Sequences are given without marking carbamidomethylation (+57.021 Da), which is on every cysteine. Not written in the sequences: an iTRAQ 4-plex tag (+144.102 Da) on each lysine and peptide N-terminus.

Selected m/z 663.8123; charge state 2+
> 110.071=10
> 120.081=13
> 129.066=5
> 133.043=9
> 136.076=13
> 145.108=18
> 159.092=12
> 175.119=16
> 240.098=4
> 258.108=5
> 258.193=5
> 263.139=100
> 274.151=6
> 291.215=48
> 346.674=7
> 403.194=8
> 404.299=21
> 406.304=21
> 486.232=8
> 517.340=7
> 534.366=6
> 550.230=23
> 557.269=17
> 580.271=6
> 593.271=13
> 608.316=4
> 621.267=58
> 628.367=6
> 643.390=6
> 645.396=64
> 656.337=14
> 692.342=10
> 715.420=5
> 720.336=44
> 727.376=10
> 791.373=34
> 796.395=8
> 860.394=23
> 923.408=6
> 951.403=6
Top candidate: EEM[Oxidation]AVACLPF
Posterior probability: 99%
Error: -1.3 ppm
Share of listed intensity explained: 57%
Protein: Insulin-like peptide INSL6 (Insl6, Q9QY05)
Location: 179-188
Organism: Mus musculus
Order not fixed by the main ion series: P9-F10
What each peak is:
263.139  y2
621.267  b4
720.336  b5
791.373  b6
550.230  b3
145.108  whole tag
557.269  b4-CH4SO
656.337  b5-CH4SO
120.081  imm(F)
593.271  a4
692.342  a5
727.376  b6-CH4SO
133.043  imm(C(cam))
403.194  b2
486.232  b3-CH4SO
951.403  b7
923.408  a7
274.151  b1

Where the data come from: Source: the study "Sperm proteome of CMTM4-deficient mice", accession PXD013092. Sample origin: Mus musculus. Sample conditions: material: sperm; itraq mix: Cmtm4 knockout and wild type. Proteolysis was carried out with trypsin. The spectra were recorded on Q Exactive.